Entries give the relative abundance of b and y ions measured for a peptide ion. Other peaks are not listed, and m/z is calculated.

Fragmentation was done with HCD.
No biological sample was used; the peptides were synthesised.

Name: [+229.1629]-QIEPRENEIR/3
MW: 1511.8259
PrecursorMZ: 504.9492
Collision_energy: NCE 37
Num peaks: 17
175.12 28 y1
288.20 48 y2
358.23 32 b1
408.72 1 y6++
417.25 2 y3
427.26 2 b5++
457.25 100 y7++
471.31 27 b2
491.78 1 b6++
531.29 6 y4
548.80 9 b7++
578.31 2 y9++
600.36 57 b3
613.32 28 b8++
660.33 10 y5
669.86 5 b9++
1042.53 1 y8

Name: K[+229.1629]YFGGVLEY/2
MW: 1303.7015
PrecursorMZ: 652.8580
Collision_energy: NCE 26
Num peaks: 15
182.08 7 y1
311.12 9 y2
391.72 8 b5++
424.21 8 y3
441.26 41 b6++
497.80 23 b7++
521.33 10 b2
562.32 26 b8++
668.40 11 b3
725.42 7 b4
782.44 38 b5
784.39 1 y7
881.51 100 b6
994.59 52 b7
1123.63 8 b8

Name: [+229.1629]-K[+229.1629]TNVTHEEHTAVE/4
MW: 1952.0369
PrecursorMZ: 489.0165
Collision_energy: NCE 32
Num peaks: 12
148.06 68 y1
247.13 31 y2
401.76 21 b3++
423.58 11 b7+++
451.30 14 b4++
466.60 14 b8+++
501.82 20 b5++
512.28 100 b9+++
545.97 66 b10+++
569.65 58 b11+++
634.87 28 b7++
699.39 72 b8++

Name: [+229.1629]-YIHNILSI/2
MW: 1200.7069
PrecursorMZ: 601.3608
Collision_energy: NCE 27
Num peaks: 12
132.10 1 y1
219.13 7 y2
332.22 3 y3
379.21 84 b4++
435.76 100 b5++
492.30 40 b6++
506.32 3 b2
535.81 19 b7++
643.38 7 b3
757.42 4 b4
870.50 9 b5
983.59 3 b6

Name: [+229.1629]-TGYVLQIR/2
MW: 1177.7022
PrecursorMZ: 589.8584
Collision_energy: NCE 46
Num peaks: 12
175.12 68 y1
288.20 11 y2
331.22 9 b1
388.24 22 b2
416.26 6 y3
529.35 7 y4
551.30 100 b3
628.41 5 y5
650.37 59 b4
763.46 16 b5
848.50 6 y7
891.51 5 b6

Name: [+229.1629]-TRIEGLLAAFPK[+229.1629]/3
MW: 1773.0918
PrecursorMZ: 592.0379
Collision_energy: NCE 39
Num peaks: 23
237.17 25 y2++
244.16 3 b2++
310.70 4 y3++
365.23 7 b4++
376.28 21 y1
393.74 6 b5++
450.28 15 b6++
473.33 100 y2
506.82 32 b7++
542.34 54 b8++
577.86 47 b9++
620.40 13 y3
651.39 10 b10++
691.43 9 y4
729.45 2 b4
762.47 8 y5
786.47 1 b5
875.56 1 y6
899.55 5 b6
1012.64 3 b7
1083.67 4 b8
1154.71 7 b9
1301.78 2 b10

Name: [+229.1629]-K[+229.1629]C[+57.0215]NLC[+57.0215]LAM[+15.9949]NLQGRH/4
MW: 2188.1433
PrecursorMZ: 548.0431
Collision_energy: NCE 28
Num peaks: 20
156.08 26 y1
249.13 2 y4++
305.67 5 y5++
362.70 5 y6++
369.20 36 y3
431.25 12 b3++
436.21 7 y7++
471.73 2 y8++
487.80 26 b4++
497.26 79 y4
567.81 74 b5++
610.34 21 y5
624.35 71 b6++
659.87 100 b7++
678.70 19 b13+++
724.38 24 y6
733.39 31 b8++
790.41 48 b9++
871.42 10 y7
942.46 2 y8

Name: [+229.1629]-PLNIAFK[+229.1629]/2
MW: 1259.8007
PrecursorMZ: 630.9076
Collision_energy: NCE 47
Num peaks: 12
327.22 11 b1
376.28 63 y1
440.31 49 b2
523.34 42 y2
554.35 100 b3
594.38 41 y3
667.43 26 b4
707.47 11 y4
738.47 18 b5
821.51 9 y5
885.54 2 b6
934.59 3 y6